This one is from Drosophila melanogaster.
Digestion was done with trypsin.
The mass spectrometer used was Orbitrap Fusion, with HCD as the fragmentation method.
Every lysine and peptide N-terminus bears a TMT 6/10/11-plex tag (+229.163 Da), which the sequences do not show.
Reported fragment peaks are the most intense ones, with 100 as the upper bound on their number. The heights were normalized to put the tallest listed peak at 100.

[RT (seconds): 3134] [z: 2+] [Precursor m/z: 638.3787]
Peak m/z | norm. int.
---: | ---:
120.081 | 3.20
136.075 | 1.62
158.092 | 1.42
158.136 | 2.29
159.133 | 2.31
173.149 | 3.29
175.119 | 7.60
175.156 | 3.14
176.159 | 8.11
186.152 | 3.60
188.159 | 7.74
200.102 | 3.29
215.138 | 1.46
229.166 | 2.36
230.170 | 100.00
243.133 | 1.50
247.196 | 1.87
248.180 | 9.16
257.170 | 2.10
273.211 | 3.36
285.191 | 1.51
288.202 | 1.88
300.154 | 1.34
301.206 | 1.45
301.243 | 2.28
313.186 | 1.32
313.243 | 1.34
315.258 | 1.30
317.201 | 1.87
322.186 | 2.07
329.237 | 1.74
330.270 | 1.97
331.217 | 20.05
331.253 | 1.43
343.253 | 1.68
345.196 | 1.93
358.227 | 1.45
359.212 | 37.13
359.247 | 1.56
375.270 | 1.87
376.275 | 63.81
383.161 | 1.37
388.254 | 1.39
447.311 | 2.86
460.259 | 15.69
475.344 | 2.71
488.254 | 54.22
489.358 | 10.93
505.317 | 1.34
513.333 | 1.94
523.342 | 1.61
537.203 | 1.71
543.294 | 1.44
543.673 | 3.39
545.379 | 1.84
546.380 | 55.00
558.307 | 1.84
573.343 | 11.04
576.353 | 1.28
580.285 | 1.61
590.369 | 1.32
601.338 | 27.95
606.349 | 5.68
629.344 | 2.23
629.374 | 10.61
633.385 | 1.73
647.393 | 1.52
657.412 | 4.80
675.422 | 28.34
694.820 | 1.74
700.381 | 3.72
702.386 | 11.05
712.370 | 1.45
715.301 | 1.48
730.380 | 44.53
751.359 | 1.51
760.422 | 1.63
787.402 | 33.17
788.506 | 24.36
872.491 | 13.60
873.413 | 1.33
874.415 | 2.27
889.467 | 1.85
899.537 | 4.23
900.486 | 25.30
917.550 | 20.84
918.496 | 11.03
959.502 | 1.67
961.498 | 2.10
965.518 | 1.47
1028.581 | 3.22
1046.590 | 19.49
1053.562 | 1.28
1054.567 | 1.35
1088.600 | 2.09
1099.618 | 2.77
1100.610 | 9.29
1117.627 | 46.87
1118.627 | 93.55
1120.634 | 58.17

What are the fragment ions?
ion	m/z
y1 +K	376.28
y2 +L	489.36
y3 +G	546.38
y4 +E	675.42
y5 +L	788.51
y6 +E	917.55
b1 +E	359.21
b2 +E	488.25
b3 +L	601.34
b4 +E	730.38
b5 +G	787.40
b6 +L	900.49
y1-NH3	359.25
y4-H2O	657.41
y6-H2O	899.54
b4-H2O	712.37
a1	331.22
a2	460.26
a3	573.34
a4	702.39
a6	872.49
p-H2O++	629.37
internal-EL-CO	215.14
internal-EL	243.13
internal-LEG	300.15
intact tag	230.17

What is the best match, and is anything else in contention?
EELEGLK (confidence 99%)